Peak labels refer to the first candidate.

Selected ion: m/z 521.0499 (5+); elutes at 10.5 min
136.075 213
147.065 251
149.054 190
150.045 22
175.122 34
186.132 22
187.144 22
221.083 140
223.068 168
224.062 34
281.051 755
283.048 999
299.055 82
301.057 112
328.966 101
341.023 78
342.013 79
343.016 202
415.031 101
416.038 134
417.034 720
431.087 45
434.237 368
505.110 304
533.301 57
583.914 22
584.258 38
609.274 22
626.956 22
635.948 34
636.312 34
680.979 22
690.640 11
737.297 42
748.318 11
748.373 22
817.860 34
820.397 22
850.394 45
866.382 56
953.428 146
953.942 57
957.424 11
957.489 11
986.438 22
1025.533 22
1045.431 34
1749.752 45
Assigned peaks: 136.08 Y immonium, 175.12 y1, 434.24 y4, 533.30 y5, 583.91 b15+++, 635.95 b17+++, 817.86 b14++, 866.38 b15-H2O++, 953.43 b17++, 1749.75 b15
Candidates: {"RTQTSSSLYKHDDDDVGYVSTAR": 0.90}
Modifications: none; Formula: C108H169N33O42; Monoisotopic mass: 2600.2103 Da; Error: +1.1 ppm; Explained intensity: 17%; Cleavages seen: 6 of 22; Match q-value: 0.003; Order taken from the database: R1-D14, V16-G17, S20-A22

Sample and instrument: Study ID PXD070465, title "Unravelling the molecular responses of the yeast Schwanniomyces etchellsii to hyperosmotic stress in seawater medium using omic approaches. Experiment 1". Recorded for this sample: organism: Schwanniomyces etchellsii; strain: CECT 11406; material: yeast cells. Proteins were cut into peptides with trypsin. The mass spectrometer was TripleTOF 6600+.